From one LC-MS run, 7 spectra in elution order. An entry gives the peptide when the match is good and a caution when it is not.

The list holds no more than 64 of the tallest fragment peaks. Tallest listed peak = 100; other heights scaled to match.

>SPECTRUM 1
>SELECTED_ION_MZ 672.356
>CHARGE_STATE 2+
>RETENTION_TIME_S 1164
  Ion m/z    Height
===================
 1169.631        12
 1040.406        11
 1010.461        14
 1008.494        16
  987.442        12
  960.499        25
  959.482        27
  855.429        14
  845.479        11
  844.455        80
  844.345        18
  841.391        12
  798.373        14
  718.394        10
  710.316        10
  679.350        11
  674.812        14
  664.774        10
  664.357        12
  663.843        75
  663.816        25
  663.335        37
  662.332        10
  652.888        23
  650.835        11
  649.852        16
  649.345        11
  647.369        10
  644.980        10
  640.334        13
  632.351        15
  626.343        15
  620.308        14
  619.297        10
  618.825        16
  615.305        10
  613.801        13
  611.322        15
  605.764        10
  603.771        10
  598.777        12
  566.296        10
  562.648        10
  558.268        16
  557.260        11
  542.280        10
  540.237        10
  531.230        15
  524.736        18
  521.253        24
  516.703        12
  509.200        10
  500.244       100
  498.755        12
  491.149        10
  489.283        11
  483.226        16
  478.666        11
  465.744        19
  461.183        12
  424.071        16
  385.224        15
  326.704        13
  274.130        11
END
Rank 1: RLDN(deam)GNALNTVR
Estimated confidence: 35%
Competing matches: none of these (confidence 65%)
Interpreted peaks:
- 500.244: b4
- 844.455: y8
- 663.843: precursor-NH3++
- 959.482: y9
- 483.226: b4-NH3
- 385.224: b3
- 855.429: b8
- 557.260: b5
- 489.283: y4
- 540.237: b5-NH3

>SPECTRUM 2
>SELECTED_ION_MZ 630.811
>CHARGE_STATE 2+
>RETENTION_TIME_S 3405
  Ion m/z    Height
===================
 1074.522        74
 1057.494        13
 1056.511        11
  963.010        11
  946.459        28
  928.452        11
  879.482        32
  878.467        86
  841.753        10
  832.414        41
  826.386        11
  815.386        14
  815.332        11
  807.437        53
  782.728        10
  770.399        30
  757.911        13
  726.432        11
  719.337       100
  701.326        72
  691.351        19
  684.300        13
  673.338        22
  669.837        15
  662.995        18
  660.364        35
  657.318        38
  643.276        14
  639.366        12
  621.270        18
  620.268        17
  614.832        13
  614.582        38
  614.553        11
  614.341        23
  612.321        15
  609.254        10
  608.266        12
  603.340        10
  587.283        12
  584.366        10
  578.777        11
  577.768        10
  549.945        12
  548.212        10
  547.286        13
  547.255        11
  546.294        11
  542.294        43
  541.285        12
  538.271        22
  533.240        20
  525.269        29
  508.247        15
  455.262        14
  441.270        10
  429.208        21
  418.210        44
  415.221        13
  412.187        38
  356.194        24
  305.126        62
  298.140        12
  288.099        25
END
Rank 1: NW(kyn)IDSVINQPA
Estimated confidence: 90%
Order not shown by the fragments: N1-W2, P10-A11
Interpreted peaks:
- 719.337: b6
- 1074.522: b9
- 701.326: b6-H2O
- 305.126: b2
- 418.210: b3
- 542.294: y5
- 832.414: b7
- 412.187: y4-NH3
- 525.269: y5-NH3
- 946.459: b8
- 288.099: b2-NH3
- 356.194: internal INQ
- 429.208: y4
- 533.240: b4
- 620.268: b5
- 455.262: internal VINQ
- 815.386: b7-NH3
- 415.221: internal IDSV
- 1057.494: b9-NH3
- 298.140: y3-NH3
- 826.386: y8-NH3
- 928.452: b8-H2O
- 1056.511: b9-H2O

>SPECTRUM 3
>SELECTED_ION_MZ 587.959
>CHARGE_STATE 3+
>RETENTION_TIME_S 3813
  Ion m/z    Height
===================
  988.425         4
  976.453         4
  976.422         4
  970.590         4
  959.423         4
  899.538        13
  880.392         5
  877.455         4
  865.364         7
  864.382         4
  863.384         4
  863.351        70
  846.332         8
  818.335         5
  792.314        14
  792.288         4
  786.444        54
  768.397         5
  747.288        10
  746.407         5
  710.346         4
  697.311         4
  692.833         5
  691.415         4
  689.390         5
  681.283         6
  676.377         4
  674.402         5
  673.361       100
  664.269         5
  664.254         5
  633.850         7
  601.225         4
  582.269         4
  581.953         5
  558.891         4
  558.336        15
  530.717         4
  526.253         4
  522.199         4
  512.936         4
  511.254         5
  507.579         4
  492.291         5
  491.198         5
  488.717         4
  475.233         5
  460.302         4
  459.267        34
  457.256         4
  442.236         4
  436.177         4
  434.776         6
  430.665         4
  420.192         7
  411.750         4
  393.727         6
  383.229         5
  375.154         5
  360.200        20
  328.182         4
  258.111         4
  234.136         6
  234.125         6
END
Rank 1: (cam)-GFGTDEQAIIDVVANR
Estimated confidence: 35%
Competing matches: none of these (confidence 65%)
Interpreted peaks:
- 673.361: y6
- 863.351: b8
- 786.444: y7
- 459.267: y4
- 360.200: y3
- 558.336: y5
- 792.314: b7
- 899.538: y8
- 846.332: b8-NH3
- 420.192: b4
- 393.727: y7++
- 234.125: a2
- 664.254: b6
- 581.953: precursor-H2O+++
- 442.236: y4-NH3
- 328.182: y6-H2O++
- 976.422: b9
- 959.423: b9-NH3

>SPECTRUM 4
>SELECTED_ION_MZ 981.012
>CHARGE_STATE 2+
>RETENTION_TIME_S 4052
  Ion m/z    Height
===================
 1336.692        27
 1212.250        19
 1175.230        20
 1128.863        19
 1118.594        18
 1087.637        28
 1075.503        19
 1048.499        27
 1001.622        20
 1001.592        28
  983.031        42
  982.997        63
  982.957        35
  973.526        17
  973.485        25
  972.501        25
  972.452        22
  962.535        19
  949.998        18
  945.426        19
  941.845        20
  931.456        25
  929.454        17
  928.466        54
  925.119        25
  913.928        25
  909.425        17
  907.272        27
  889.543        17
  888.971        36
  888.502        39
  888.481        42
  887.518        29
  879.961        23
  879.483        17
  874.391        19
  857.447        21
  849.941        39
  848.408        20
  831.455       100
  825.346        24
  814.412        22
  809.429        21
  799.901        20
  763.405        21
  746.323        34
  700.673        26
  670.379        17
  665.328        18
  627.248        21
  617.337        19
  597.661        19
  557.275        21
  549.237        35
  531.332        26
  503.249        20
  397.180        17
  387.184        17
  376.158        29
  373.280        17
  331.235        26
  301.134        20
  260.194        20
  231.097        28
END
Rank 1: GQNPW(ox)FQSIQIDTVAIK
Estimated confidence: 30%
Competing matches: none of these (confidence 70%)
Interpreted peaks:
- 831.455: y14++
- 888.481: y15++
- 746.323: b6
- 887.518: y8
- 1087.637: y10
- 331.235: y3
- 972.501: precursor-NH3++
- 879.961: y15-NH3++
- 260.194: y2
- 874.391: b7
- 397.180: b4

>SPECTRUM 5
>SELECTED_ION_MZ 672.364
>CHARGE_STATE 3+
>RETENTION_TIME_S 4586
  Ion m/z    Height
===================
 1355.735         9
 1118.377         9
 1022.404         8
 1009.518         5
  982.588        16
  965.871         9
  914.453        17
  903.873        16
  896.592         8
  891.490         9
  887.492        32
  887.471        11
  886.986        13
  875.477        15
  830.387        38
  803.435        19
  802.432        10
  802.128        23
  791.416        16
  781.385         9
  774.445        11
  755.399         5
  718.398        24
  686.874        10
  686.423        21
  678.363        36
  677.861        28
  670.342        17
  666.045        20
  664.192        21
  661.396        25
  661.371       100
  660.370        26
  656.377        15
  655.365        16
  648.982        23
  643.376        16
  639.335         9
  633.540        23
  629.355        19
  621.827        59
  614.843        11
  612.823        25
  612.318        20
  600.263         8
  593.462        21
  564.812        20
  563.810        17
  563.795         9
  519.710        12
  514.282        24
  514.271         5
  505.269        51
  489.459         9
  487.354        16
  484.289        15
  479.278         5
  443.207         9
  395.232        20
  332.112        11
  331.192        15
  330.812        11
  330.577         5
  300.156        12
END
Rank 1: ELGLTERDIVDIPQ(deam)LFR
Estimated confidence: 95%
Order not shown by the fragments: E1-L2, L4-T5, R7-D8, P13-R17
Interpreted peaks:
- 661.371: y5
- 505.269: b9-H2O++
- 678.363: y11-NH3++
- 677.861: b12++
- 612.823: b11-H2O++ iso1
- 514.282: b5
- 395.232: b4-H2O
- 612.318: b11-H2O++
- 563.810: b10++
- 914.453: b8
- 331.192: y5++
- 484.289: internal RDIV
- 886.986: y15++
- 300.156: b3
- 774.445: y6
- 686.874: y11++
- 1355.735: y11-NH3
- 1009.518: b9-H2O
- 514.271: b9++

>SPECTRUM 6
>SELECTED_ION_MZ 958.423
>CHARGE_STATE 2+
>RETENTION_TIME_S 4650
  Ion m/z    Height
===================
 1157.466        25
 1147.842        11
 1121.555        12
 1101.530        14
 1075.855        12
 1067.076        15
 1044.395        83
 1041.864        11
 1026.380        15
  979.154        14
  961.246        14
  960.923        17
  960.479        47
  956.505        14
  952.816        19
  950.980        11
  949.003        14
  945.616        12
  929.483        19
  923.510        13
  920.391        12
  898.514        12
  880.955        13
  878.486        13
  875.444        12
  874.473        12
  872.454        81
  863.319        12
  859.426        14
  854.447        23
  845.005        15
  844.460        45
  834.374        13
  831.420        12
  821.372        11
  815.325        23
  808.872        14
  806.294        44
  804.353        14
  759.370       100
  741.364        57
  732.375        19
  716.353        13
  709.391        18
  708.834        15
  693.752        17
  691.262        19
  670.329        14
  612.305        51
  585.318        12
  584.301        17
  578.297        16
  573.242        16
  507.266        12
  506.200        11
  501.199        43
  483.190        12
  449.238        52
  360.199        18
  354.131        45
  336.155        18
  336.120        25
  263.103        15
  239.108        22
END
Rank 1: LTYAYFIGGDAGDAFDGY
Estimated confidence: 90%
Order not shown by the fragments: L1-A4, G9-D10, A11-A14, D16-Y18
Interpreted peaks:
- 759.370: b6
- 1044.395: y11
- 872.454: b7
- 741.364: b6-H2O
- 449.238: b4
- 612.305: b5
- 844.460: a7
- 354.131: y3
- 501.199: y4
- 1157.466: y12
- 336.120: y3-H2O
- 815.325: y8
- 854.447: b7-H2O
- 929.483: b8
- 336.155: internal TYA
- 360.199: b3-H2O
- 263.103: internal FD
- 1026.380: y11-H2O
- 1101.530: b10
- 483.190: y4-H2O

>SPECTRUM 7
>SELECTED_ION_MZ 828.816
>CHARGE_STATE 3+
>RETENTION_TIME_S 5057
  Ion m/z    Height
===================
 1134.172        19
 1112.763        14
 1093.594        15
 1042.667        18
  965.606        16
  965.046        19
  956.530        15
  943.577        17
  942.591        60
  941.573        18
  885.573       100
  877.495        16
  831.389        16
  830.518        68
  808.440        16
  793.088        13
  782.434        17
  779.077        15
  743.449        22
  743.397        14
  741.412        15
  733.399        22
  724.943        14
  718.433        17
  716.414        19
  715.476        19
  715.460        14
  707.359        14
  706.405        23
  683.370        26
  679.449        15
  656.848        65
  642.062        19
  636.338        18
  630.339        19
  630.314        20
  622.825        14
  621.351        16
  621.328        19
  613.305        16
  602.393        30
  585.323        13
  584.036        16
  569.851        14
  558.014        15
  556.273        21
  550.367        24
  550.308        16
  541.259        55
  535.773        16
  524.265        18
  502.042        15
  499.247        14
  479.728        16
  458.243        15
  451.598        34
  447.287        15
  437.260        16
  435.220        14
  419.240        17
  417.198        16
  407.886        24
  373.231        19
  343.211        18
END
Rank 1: TVSQ(deam)AAALGSSIATALVGGLITGAILK
Estimated confidence: 80%
Competing matches: none of these (confidence 20%)
Interpreted peaks:
- 885.573: y9
- 942.591: y10
- 541.259: b6-H2O
- 602.393: y6
- 630.314: b7
- 715.476: y7
- 1134.172: y25-NH3++
- 417.198: b4
- 743.397: b8

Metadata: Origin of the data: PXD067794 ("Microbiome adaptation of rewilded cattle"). Sample organism: Bos taurus. Conditions of this sample: material: feces; setting: rewilded free-ranging herd, forest and coastal foraging; extract: microbial cell protein, in-gel tryptic digest. Peptides were generated by digestion with trypsin. The instrument used was timsTOF Pro.